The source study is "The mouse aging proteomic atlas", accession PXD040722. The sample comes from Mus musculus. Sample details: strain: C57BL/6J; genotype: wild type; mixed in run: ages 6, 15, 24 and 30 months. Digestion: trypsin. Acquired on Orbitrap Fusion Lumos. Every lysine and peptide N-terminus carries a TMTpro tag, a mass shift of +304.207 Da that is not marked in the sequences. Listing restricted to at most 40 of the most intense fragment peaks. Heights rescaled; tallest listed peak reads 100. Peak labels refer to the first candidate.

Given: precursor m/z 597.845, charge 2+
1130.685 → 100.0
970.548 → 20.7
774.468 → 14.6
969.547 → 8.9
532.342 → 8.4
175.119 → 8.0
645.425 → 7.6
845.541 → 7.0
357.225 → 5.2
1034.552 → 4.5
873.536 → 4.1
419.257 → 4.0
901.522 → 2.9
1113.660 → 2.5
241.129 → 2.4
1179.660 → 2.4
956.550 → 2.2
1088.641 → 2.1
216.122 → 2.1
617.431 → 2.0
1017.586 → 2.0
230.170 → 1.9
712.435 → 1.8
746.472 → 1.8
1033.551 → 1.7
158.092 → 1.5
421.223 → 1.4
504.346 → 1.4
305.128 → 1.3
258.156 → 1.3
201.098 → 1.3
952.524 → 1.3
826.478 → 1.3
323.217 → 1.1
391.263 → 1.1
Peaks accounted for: y1 at 175.119, y3 at 421.223, b1 at 419.257, b2 at 532.342, b3 at 645.425, b4 at 774.468, b5 at 873.536, y1-NH3 at 158.092, y2-CH4SO at 258.156, y2-NH3 at 305.128, y3-CH4SO at 357.225, y6-CH4SO at 712.435, a1 at 391.263, a2 at 504.346, a3 at 617.431, a4 at 746.472, a5 at 845.541
Assignment: NLIEVM(ox)R (99%)
Elemental formula: C45[13C]7H92N12[15N]2O15S
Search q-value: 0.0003
Protein's organism: Mus musculus
Precursor neutral mass: 1193.675 Da
Order not shown by the fragments: none